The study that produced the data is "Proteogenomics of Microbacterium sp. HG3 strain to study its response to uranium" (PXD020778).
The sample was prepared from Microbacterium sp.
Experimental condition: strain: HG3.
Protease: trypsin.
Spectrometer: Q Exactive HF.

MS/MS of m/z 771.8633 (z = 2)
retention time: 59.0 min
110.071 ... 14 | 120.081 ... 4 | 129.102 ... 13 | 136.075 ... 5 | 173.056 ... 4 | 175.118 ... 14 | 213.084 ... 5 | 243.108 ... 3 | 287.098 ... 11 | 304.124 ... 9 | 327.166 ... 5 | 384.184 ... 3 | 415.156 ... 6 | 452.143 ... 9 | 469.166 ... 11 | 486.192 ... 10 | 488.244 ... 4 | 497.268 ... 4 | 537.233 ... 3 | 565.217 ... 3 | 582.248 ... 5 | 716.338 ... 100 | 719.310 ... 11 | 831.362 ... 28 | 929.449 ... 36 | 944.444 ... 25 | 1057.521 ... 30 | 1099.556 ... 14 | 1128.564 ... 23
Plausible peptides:
  DGNQALIDPMSPER, probability 99%
PTMs: none
Chemical formula: C63H103N19O24S
Mass error: -1.5 ppm
Bonds covered: 9 of 13
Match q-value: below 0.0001
Measured neutral mass: 1541.712 Da
Order taken from the database: D1-G2, P9-M10, S11-E13
Identified fragments:
173.056  b2
175.118  y1
213.084  internal DP
243.108  internal NQ
287.098  b3
384.184  y3-17
415.156  b4
469.166  b5-17
486.192  b5
488.244  y4
582.248  b6-17
716.338  y6
831.362  y7
944.444  y8
1057.521  y9
1128.564  y10